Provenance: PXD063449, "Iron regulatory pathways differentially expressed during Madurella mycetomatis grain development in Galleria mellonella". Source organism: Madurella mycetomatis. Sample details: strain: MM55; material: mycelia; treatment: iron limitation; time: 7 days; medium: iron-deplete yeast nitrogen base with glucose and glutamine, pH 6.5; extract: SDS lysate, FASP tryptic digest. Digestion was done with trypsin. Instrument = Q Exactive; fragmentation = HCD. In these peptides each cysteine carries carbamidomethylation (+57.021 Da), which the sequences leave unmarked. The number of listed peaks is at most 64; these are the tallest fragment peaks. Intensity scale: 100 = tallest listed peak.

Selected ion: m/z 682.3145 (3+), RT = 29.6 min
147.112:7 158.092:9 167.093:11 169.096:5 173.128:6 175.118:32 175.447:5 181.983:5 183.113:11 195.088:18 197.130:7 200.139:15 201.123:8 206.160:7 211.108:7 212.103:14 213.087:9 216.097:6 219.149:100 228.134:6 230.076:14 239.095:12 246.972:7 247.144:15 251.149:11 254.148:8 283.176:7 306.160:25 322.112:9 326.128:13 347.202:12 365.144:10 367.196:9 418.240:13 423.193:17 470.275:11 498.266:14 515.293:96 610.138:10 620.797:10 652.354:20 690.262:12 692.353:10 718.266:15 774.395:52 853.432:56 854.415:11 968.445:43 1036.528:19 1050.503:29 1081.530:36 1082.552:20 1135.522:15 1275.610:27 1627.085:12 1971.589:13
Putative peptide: FVGGDYMGHLDSNHPAATR (confidence 99%)
Modified residues: none
Mass error: -0.2 ppm
Cleavages seen: 10 of 18
Protein match: Next to BRCA1 gene 1 protein (MMYC01_202256, A0A175WAK3)
Position in protein: 652-670
Measured neutral mass: 2043.922 Da
Residues the ladder does not order: F1-V2, G3-M7, G8-H9, S12-N13, A17-T18
Fragment assignments:
147.112 7 none
158.092 9 y1-NH3
167.093 11 int(GH-CO)
169.096 5 int(PA)
173.128 6 none
175.118 32 y1
175.447 5 none
181.983 5 none
183.113 11 none
195.088 18 int(GH)
197.130 7 none
200.139 15 none
201.123 8 none
206.160 7 none
211.108 7 none
212.103 14 none
213.087 9 none
216.097 6 none
219.149 100 a2
228.134 6 none
230.076 14 int(GGD)
239.095 12 none
246.972 7 none
247.144 15 b2
251.149 11 int(HL)
254.148 8 none
283.176 7 none
306.160 25 none
322.112 9 none
326.128 13 int(MGH)
347.202 12 y3
365.144 10 none
367.196 9 none
418.240 13 y4
423.193 17 none
470.275 11 none
498.266 14 y5-NH3
515.293 96 y5
610.138 10 none
620.797 10 none
652.354 20 y6
690.262 12 none
692.353 10 none
718.266 15 none
774.395 52 none
853.432 56 y8
854.415 11 none
968.445 43 y9
1036.528 19 none
1050.503 29 none
1081.530 36 y10
1082.552 20 none
1135.522 15 none
1275.610 27 y12
1627.085 12 none
1971.589 13 none